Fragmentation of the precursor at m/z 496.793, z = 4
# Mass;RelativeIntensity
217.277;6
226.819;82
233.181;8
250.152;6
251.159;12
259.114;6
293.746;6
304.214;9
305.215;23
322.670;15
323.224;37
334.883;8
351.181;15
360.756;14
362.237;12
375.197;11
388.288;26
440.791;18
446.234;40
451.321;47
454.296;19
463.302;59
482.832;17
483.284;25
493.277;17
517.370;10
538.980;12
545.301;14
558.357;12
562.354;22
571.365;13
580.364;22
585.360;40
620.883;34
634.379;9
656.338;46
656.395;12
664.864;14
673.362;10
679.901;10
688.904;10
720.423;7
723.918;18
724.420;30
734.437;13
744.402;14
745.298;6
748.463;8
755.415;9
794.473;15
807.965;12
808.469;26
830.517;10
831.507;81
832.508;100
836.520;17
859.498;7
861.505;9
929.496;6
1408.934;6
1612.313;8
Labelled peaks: b3 2+ (463.30); y6-NH3 (656.34); b5 2+ (585.36); y4 (446.23); b6 2+ (620.88); cleaved tag (305.22); b3-H2O 2+ (454.30); y7 (744.40); y5 (545.30); b7 2+ (656.40); y3 (375.20); y6 (673.36); b8 2+ (720.42)
Best candidate: [+304.2071]-K[+304.2071]STPFAAQVAAER
Confidence: 99%
Elemental formula: C76[13C]14H148N20[15N]4O25
Matched intensity: 27%
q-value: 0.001
Order not shown by the fragments: K1-T3, P4-F5, A11-R13

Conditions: The digestion used trypsin. Instrument | Orbitrap Fusion Lumos.